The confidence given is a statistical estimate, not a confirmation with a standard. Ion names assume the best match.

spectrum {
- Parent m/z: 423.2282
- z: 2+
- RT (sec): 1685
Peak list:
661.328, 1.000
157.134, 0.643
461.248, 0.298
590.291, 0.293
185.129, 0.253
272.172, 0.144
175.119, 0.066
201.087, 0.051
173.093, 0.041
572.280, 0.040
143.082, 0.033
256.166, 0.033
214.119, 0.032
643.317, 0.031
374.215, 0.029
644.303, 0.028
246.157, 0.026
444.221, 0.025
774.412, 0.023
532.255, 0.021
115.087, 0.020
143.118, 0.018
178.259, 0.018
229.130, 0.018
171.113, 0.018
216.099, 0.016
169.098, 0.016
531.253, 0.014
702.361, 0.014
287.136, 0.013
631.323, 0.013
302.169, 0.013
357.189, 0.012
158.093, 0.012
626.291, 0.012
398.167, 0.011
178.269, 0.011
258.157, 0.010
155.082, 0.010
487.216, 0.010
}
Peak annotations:
175.119: y1
246.157: y2
374.215: y3
461.248: y4
590.291: y5
661.328: y6
774.412: y7
185.129: b2
256.166: b3
158.093: y1-NH3
229.130: y2-NH3
357.189: y3-NH3
444.221: y4-NH3
572.280: y5-H2O
287.136: y5-NH3++
643.317: y6-H2O
644.303: y6-NH3
157.134: a2
173.093: internal AE-CO
201.087: internal AE
216.099: internal SQ
Peptide: ALAESQAR, 99%
Chemical formula: C34H60N12O13
Monoisotopic mass: 844.4403 Da
Mass error: +1.9 ppm
Matched intensity: 87%
Bonds covered: 7 of 7
From protein: Translation initiation factor IF-2 (infB, Q2KDZ5)
Organism: Rhizobium etli
Precursor neutral mass: 844.442 Da

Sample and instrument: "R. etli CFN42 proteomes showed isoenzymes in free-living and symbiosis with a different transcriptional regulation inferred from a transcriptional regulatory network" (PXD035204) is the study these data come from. The sample analysed here came from Rhizobium etli CFN 42. Sample details: strain: CFN42; material: free-living cells; setting: free-living culture; time: 6 h growth; medium: minimal medium with ammonium chloride and succinate. The protease here was trypsin. Instrument used: LTQ. Fragmentation used: HCD.